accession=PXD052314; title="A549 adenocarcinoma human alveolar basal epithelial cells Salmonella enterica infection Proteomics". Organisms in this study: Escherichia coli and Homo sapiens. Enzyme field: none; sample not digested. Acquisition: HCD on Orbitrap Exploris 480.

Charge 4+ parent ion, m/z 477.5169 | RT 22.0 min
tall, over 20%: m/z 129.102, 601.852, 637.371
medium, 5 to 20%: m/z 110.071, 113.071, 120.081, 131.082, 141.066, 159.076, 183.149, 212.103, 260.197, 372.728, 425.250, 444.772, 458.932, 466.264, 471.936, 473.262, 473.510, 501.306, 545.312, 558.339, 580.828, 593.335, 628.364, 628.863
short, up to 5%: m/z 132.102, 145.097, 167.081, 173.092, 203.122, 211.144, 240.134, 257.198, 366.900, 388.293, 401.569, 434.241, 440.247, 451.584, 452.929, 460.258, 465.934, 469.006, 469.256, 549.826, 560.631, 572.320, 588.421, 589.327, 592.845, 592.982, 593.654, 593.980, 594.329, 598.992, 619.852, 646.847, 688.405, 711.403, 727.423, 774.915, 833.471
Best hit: KVMQKDSEKNMSIKKL (0.90)
Modifications: none
Molecular formula: C81H147N23O25S2
Calculated mass: 1906.0380 Da
Intensity explained: 10%
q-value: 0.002
Protein match: 26S proteasome regulatory subunit 8 (PSMC5, P62195)
Residues: 389-404
Taxon: Homo sapiens
Observed mass: 1906.038 Da
Order not fixed by the main ion series: Q4-K5, S7-I13
Assigned peaks: [(132.102, "y1"), (211.144, "b2-NH3"), (260.197, "y2"), (388.293, "y3"), (469.256, "b4-H2O"), (473.262, "parent-NH3(4+)"), (473.510, "parent-NH3(4+) isotope"), (560.631, "y14(3+)"), (589.327, "y10(2+)"), (593.654, "y15(3+)"), (646.847, "y11(2+)"), (774.915, "y13(2+)")]